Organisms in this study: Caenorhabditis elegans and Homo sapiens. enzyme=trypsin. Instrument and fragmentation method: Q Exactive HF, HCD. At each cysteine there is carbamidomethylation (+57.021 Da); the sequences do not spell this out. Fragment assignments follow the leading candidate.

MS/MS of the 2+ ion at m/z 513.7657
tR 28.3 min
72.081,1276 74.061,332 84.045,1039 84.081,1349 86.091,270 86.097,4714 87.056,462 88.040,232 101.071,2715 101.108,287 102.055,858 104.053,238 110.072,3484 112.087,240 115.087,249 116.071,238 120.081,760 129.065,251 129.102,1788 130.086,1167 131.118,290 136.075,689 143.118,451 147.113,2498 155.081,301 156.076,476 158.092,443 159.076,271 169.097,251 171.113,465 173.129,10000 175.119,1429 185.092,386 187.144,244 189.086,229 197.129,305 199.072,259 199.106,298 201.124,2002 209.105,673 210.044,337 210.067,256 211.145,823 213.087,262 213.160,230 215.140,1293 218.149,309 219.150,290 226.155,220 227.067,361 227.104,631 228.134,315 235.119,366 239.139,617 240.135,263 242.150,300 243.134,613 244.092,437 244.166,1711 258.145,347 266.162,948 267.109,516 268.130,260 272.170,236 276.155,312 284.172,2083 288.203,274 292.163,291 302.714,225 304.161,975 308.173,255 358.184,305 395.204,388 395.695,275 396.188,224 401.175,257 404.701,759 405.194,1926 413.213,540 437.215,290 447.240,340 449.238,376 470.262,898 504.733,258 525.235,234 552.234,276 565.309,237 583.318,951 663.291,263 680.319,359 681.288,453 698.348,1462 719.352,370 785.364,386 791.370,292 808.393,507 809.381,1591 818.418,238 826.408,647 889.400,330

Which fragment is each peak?
84.045 → immonium E-H2O
84.081 → immonium K-NH3
86.097 → immonium L/I
88.040 → immonium D
101.071 → immonium Q
101.108 → immonium K
102.055 → immonium E
110.072 → immonium H
129.102 → y1-H2O
130.086 → y1-NH3
143.118 → internal GL-CO
147.113 → y1
171.113 → internal GL
173.129 → a2
201.124 → b2
215.140 → internal LE-CO
242.150 → internal LQ
243.134 → internal LE
244.092 → internal QD
266.162 → y2-H2O
267.109 → internal EH
284.172 → y2
292.163 → y5(2+)
395.204 → y3-H2O
396.188 → y3-NH3
404.701 → y7-H2O(2+)
405.194 → y7-NH3(2+)
413.213 → y3
437.215 → internal GLEH
565.309 → y5-H2O
583.318 → y5
698.348 → y6
808.393 → y7-H2O
809.381 → y7-NH3
826.408 → y7

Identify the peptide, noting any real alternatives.
1. SLQDGLEHK (confident)